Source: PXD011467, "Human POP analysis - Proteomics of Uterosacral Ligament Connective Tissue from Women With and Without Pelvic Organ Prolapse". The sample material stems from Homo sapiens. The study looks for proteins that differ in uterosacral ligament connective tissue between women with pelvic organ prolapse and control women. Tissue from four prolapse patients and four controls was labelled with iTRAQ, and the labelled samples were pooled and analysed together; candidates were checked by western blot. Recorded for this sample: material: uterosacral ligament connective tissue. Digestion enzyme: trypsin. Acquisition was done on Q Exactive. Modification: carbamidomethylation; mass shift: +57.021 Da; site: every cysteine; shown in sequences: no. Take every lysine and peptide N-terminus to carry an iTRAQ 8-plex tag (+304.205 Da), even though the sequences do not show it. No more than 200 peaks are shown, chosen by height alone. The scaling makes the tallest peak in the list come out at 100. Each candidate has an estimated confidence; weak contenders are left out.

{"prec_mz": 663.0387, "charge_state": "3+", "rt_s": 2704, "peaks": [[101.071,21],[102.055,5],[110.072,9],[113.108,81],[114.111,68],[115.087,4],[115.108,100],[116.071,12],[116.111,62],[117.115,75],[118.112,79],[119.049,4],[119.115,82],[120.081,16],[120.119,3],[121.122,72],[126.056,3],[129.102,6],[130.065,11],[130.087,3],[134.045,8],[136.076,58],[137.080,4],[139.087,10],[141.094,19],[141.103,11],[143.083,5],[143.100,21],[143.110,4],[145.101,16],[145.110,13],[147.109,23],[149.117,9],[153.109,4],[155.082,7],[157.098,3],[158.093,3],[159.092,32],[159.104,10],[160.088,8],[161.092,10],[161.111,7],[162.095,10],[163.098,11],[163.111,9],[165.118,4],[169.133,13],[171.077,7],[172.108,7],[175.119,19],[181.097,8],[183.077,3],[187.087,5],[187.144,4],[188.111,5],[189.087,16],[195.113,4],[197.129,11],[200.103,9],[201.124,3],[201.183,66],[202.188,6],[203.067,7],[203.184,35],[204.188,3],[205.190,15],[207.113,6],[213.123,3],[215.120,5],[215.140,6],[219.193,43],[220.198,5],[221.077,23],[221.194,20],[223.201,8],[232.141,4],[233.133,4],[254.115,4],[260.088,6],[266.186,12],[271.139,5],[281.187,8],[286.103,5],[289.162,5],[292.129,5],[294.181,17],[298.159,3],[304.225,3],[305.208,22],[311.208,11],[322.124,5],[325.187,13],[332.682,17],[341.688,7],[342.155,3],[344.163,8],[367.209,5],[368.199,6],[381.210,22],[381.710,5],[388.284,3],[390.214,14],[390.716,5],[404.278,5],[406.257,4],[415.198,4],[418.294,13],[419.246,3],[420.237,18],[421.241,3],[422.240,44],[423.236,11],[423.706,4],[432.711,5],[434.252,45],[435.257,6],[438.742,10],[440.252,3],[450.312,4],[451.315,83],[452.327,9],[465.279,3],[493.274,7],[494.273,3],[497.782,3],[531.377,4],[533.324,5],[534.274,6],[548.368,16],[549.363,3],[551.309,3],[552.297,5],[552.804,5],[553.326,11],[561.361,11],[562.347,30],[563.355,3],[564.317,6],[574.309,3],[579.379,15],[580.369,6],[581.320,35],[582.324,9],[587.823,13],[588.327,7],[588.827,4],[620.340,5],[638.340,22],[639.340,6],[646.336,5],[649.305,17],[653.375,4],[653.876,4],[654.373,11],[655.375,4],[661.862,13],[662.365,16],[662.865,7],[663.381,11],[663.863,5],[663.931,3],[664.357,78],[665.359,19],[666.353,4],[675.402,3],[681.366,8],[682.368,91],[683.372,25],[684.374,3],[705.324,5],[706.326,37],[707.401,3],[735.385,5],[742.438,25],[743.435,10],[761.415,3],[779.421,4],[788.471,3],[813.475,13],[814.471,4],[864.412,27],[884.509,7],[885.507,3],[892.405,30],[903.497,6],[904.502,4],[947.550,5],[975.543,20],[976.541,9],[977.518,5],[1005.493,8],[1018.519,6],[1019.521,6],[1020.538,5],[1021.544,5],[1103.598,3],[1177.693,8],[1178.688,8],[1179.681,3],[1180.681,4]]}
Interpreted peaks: 101.07 imm Q, 102.06 imm E, 113.11 reporter, 114.11 reporter, 115.11 reporter, 116.11 reporter, 117.12 reporter, 118.11 reporter, 119.12 reporter, 120.12 reporter, 121.12 reporter, 136.08 imm Y, 137.08 imm Y 13C, 271.14 int QAA, 294.18 int PPV, 305.21 tag ion, 325.19 int PVQ, 406.26 a1, 422.24 int PPVQ, 434.25 b1, 435.26 b1 13C, 451.32 y1, 493.27 int PPVQA, 553.33 a2, 561.36 y2-H2O, 562.35 y2-NH3, 563.36 y2-NH3 13C, 579.38 y2, 581.32 b2, 582.32 b2 13C, 653.38 y9^2, 653.88 y9^2 13C, 654.37 a3, 655.38 a3 13C, 682.37 b3, 683.37 b3 13C, 684.37 b3 13C2, 742.44 y3, 743.44 y3 13C, 761.42 b4-H2O, 779.42 b4, 813.48 y4, 814.47 y4 13C, 884.51 y5, 885.51 y5 13C, 947.55 a6, 975.54 b6, 976.54 b6 13C, 1103.60 b7
Proposed peptide: EFTPPVQAAYQK, probability 0.99
Chemical formula: C78[13C]14H143N21[15N]2O25 | Calculated mass: 1986.1036 Da | Mass error: -4.7 ppm | Bond coverage: 10 of 11 | From protein: Hemoglobin subunit beta (HBB, P68871) | Taxon: Homo sapiens | Order taken from the database: P5-V6